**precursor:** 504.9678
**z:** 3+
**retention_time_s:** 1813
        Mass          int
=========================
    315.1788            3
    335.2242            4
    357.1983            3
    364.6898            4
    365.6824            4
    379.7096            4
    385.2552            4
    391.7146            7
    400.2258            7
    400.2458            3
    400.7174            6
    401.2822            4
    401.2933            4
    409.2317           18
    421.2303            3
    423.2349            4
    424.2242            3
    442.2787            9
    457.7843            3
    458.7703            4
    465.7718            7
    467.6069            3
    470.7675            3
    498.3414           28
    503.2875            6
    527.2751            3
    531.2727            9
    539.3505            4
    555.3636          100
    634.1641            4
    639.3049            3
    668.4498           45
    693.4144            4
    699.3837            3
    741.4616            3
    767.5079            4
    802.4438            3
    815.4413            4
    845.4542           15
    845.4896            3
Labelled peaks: 401.2822 [y3]; 498.3414 [y4]; 555.3636 [y5]; 668.4498 [y6]; 767.5079 [y7]; 400.2458 [y11 3+]; 315.1788 [b2]; 845.4542 [b7]; 423.2349 [b7 2+]; 364.6898 [b6-H2O 2+]; 470.7675 [b8-H2O 2+]
Suggested sequence: KWKTDSVIGPIRL
Est. probability: 99%
Close rivals: n/a
PTMs: none
Molecular formula: C70H117N19O18
Precursor error: -0.5 ppm
Intensity explained: 60%
Species: Mus musculus
Measured neutral mass: 1511.882 Da
Order not shown by the fragments: K1-W2, K3-S6, I11-L13

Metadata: Organism(s): Mus musculus. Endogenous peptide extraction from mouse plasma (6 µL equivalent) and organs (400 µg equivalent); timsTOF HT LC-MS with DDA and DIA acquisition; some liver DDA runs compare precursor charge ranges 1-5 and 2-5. Sample conditions: material: pancreas; extract: endogenous peptide extract. Digestion protocol: none (no protease). Spectra were acquired on timsTOF HT.